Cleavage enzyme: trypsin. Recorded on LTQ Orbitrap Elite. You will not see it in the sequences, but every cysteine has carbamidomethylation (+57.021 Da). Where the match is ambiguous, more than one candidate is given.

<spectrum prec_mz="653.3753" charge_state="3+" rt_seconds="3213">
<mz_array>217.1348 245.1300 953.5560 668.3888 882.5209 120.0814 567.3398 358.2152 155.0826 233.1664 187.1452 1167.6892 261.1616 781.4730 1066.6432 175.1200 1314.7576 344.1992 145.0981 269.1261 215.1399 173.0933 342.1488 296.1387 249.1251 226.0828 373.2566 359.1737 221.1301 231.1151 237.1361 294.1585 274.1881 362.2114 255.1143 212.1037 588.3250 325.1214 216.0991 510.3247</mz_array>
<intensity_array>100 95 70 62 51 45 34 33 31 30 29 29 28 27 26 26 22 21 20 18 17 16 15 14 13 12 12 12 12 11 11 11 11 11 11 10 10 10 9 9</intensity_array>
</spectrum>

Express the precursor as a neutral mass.
Using (m/z − 1.00728) × 3, the mass is 1957.104 Da.

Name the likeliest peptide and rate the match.
- ATNPFLFTIATLTGHVVR, probability 99%

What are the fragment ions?
217.1348 is int PF-28 | 245.1300 is int PF | 953.5560 is y9 | 668.3888 is y6 | 882.5209 is y8 | 120.0814 is imm F | 567.3398 is y5 | 358.2152 is int PFL | 155.0826 is b2-18 | 233.1664 is int FL-28 | 187.1452 is int TI-28 | 1167.6892 is y11 | 261.1616 is int FL | 781.4730 is y7 | 1066.6432 is y10 | 175.1200 is y1 | 1314.7576 is y12 | 344.1992 is int LFT-18 | 145.0981 is a2 | 269.1261 is b3-18 | 215.1399 is int TI | 173.0933 is b2 | 296.1387 is int TGH | 249.1251 is int FT | 373.2566 is y3 | 359.1737 is int NPF | 221.1301 is int FT-28 | 231.1151 is int FT-18 | 237.1361 is int HV | 294.1585 is int GHV | 274.1881 is y2 | 362.2114 is int LFT | 212.1037 is int NP | 216.0991 is int TN

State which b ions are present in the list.
b2.

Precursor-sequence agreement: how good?
The error is +13.0 ppm relative to the theoretical m/z of 653.3668.

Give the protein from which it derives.
Peptidase M17 (B5G4Y9, Clonorchis sinensis), residues 370 to 387 (other genes whose proteins hold it: 2).

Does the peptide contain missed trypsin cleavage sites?
No.